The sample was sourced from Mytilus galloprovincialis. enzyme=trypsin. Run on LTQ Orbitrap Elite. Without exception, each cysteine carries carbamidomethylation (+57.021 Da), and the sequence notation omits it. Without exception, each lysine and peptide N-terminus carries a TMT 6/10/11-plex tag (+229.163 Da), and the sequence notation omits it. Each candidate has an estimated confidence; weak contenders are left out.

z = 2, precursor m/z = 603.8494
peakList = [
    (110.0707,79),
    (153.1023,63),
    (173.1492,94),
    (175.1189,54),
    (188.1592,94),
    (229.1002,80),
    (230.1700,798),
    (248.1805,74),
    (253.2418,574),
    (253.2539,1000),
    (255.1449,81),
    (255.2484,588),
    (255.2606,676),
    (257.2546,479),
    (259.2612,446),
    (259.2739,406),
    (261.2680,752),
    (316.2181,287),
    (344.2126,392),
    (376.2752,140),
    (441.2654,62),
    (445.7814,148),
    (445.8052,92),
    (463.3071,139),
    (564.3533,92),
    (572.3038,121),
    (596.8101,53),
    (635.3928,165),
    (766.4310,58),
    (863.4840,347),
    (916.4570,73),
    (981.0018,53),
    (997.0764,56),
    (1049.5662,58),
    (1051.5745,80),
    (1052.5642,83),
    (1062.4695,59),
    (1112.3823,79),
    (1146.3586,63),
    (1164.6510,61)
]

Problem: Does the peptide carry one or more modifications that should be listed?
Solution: Negative.

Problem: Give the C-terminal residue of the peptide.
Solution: K, that is, lysine.

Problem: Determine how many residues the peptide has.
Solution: Residues: 7.

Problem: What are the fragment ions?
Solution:
- y1, 376.2752
- y2, 463.3071
- y3, 564.3533
- y4, 635.3928
- y5, 766.4310
- y6, 863.4840
- b1, 344.2126
- b2, 441.2654
- b3, 572.3038
- a1, 316.2181
- whole tag, 230.1700

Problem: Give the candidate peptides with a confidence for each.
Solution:
1) NPMATSK (0.99)

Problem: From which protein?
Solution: Small nuclear ribonucleoprotein Sm D2 (AM593_03203, A0A3L5TV73), residues 125 to 131 (other genes whose proteins hold it: 1).